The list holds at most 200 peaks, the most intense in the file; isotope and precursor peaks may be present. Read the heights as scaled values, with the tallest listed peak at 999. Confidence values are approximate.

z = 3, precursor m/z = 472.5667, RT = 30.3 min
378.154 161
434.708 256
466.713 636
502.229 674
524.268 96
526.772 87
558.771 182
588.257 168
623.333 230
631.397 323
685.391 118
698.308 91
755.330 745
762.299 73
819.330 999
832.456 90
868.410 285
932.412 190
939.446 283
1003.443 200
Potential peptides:
#1 DALIALGC(pam)M(ox)EHR [65%]
#2 DALIALGC(pam)MEH(ox)R [20%]
Observed mass: 1414.678 Da
Peak identities for the first candidate:
ion	m/z
y4	588.257
y5	762.299
y6	819.330
y7	932.412
y7(2+)	466.713
y8	1003.443
y8(2+)	502.229
y9(2+)	558.771
y5-64	698.308
y6-64	755.330
y7-64	868.410
y7-64(2+)	434.708
y8-64	939.446
y9-64(2+)	526.772

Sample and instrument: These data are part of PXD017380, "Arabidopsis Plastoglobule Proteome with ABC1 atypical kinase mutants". The sample derives from Arabidopsis thaliana. Sample details: strain: Col-0; time: 2.5 weeks growth; medium: soil, 16 hour photoperiod. The digest was prepared with trypsin. Instrument = Q Exactive.